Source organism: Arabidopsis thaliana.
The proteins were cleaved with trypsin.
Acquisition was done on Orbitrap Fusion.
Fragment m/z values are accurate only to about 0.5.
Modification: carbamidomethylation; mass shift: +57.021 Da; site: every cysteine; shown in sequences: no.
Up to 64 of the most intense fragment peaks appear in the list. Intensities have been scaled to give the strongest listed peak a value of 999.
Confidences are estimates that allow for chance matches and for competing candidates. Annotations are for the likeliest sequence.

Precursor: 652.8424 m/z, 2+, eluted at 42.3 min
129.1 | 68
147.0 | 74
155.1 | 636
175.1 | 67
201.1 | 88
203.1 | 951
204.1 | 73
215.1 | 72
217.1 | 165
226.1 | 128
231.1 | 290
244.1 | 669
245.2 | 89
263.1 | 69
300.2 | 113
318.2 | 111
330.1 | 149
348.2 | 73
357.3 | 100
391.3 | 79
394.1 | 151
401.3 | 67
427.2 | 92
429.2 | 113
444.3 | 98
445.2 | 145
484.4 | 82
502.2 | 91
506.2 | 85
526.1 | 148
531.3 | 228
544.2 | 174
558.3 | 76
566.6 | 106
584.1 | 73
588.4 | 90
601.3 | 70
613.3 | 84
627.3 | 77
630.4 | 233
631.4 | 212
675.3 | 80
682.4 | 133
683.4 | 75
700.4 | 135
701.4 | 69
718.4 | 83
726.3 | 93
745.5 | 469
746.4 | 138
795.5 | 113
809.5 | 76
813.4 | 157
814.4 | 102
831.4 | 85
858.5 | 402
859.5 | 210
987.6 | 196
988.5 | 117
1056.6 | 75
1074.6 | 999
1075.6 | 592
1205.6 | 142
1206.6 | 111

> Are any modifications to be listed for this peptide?
None to report.

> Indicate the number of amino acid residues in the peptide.
Length: 12 residues.

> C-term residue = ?
Residue: lysine (K).

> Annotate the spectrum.
y1 +K	147.0
y2 +P	244.1
y3 +I	357.3
y4 +S	444.3
y5 +S	531.3
y6 +V	630.4
y7 +D	745.5
y8 +L	858.5
y9 +E	987.6
y10 +S	1074.6
y11 +M	1205.6
b2 +VM	231.1
b3 +S	318.2
b6 +ELD	675.3
y1-H2O	129.1
y2-H2O	226.1
y4-NH3	427.2
y6-NH3	613.3
y10-H2O	1056.6
b3-H2O	300.2
b4-H2O	429.2
a2	203.1
y7 M+1	746.4
y8 M+1	859.5
y9 M+1	988.5
y10 M+1	1075.6
y11 M+1	1206.6

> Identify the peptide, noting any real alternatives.
VMSELDVSSIPK - 99%